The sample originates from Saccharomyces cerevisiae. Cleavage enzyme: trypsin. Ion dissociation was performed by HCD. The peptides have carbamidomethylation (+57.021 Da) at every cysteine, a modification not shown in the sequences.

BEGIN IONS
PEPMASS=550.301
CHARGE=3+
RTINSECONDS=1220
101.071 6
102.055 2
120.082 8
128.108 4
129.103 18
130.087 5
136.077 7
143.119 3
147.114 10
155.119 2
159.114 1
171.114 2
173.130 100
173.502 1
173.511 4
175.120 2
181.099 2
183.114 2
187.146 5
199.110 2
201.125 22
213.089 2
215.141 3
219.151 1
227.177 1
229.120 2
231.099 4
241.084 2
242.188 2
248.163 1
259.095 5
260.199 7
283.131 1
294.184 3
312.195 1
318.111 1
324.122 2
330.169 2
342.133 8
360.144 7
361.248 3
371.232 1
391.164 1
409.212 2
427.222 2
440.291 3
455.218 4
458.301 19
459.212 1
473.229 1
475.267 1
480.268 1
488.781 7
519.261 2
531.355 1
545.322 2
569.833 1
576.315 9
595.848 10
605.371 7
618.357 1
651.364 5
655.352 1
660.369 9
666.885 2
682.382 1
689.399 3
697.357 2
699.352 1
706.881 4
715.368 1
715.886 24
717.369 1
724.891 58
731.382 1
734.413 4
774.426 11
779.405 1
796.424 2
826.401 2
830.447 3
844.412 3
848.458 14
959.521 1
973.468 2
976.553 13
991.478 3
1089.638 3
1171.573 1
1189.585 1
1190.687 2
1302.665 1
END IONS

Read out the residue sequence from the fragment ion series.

The precursor's neutral mass is 1647.881 Da, given m/z 550.301 and charge 3+.

y series, read from the C-terminus, beginning at water plus a proton (19.018):
y1 147.114: +128.096 = K
y2 260.199: +113.085 = L/I
y3 361.248: +101.049 = T
y4 458.301: +97.053 = P
y5 605.371: +147.070 = F
y6 734.413: +129.042 = E
y7 848.458: +114.045 = N
y8 976.553: +128.095 = K
y9 1089.638: +113.085 = L/I
y10 1190.687: +101.049 = T
Gap from the last y ion to MH+: 458.20 = a stretch of undetermined residues

The b series goes from the N-terminus, and its starting value is a proton (1.007):
b2 201.125: +200.118 = possibly L/I + S, or T + V (order not shown)
b3 330.169: +129.044 = E
b4 459.212: +129.043 = E

Partial sequence: [gap 200.118]EETLKNEFPTLK. Any L could be I.

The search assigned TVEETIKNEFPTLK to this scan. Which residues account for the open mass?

- TV: calculated 200.116, observed 200.118
The whole peptide comes to 1647.872 Da, against 1647.881 measured.

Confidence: high, 99%
Matched peaks:
imm. E 102.055
imm. F 120.082
y1-H2O 129.103
y1-NH3 130.087
y1 147.114
PT-CO internal 171.114
a2 173.130
PT-H2O internal 181.099
b2-H2O 183.114
TI-CO internal 187.146
PT internal 199.110
b2 201.125
ET-H2O internal 213.089
TI internal 215.141
VE internal 229.120
ET internal 231.099
EE-H2O internal 241.084
y2-H2O 242.188
EE internal 259.095
y2 260.199
y5-H2O++ 294.184
PTL internal 312.195
b3 330.169
EET-H2O internal 342.133
EET internal 360.144
y3 361.248
NEF internal 391.164
y4-H2O 440.291
y4 458.301
b4 459.212
EETI internal 473.229
y8-NH3++ 480.268
y8++ 488.781
KNEF internal 519.261
y9++ 545.322
y10++ 595.848
y5 605.371
y11-H2O++ 651.364
y11++ 660.369
y12-H2O++ 715.886
y12++ 724.891
y6 734.413
y13++ 774.426
y7-H2O 830.447
y7 848.458
y8-NH3 959.521
y8 976.553
y9 1089.638
y10 1190.687